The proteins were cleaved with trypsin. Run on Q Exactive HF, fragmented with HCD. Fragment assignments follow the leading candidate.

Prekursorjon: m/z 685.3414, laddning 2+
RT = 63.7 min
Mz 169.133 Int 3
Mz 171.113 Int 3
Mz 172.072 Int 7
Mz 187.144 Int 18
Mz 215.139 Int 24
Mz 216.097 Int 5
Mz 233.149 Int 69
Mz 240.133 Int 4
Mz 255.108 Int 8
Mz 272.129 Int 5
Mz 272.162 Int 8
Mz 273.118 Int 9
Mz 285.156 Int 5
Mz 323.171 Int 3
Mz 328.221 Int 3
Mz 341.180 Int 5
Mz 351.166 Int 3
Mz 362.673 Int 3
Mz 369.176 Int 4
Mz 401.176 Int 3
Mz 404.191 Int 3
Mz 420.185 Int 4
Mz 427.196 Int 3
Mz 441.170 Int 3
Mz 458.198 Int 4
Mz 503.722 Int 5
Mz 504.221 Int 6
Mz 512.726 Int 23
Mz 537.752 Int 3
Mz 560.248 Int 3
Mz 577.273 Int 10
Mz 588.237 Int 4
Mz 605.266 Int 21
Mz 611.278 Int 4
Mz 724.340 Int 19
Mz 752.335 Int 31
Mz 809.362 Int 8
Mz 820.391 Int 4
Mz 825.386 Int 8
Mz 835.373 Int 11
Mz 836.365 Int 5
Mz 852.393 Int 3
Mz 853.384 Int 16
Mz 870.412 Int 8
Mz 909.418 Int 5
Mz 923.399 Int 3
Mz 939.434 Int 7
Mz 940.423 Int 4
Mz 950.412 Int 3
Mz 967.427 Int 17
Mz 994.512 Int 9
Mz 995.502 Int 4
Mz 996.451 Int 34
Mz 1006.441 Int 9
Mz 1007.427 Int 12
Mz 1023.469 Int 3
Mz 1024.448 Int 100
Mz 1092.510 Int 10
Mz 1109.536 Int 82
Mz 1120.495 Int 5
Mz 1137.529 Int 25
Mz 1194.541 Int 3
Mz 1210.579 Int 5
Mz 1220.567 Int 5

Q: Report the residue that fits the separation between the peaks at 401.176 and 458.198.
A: The two peaks differ by 57.022; this matches glycine (G), residue mass 57.021.

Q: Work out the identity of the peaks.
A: 171.113 [int. GL] | 172.072 [int. NG] | 215.139 [y2-18] | 216.097 [int. TN] | 233.149 [y2] | 255.108 [b2-17] | 272.162 [int. GLT] | 273.118 [int. TNG] | 285.156 [int. NGL] | 328.221 [y3-18] | 401.176 [b3] | 420.185 [int. FTNG] | 427.196 [b7^2] | 441.170 [b4-17] | 458.198 [b4] | 503.722 [b9-18^2] | 504.221 [b9-18^2 M+1] | 512.726 [b9^2] | 577.273 [a5] | 588.237 [b5-17] | 605.266 [b5] | 611.278 [b11-17^2] | 724.340 [a6] | 752.335 [b6] | 825.386 [a7] | 835.373 [b7-18] | 836.365 [b7-17] | 853.384 [b7] | 939.434 [a8] | 967.427 [b8] | 996.451 [a9] | 1006.441 [b9-18] | 1007.427 [b9-17] | 1024.448 [b9] | 1109.536 [a10] | 1120.495 [b10-17] | 1137.529 [b10] | 1220.567 [b11-18]

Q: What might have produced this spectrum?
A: DREGFFTNGLTL (0.99)

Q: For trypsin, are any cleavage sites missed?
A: 1, on the C-terminal side of R2.

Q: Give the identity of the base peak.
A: The ion b9 accounts for m/z 1024.448: the first 9 residues (DREGFFTNG), charge 1+.

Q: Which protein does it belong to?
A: Profilin-2 (PFN2, P35080), residues 55 to 66.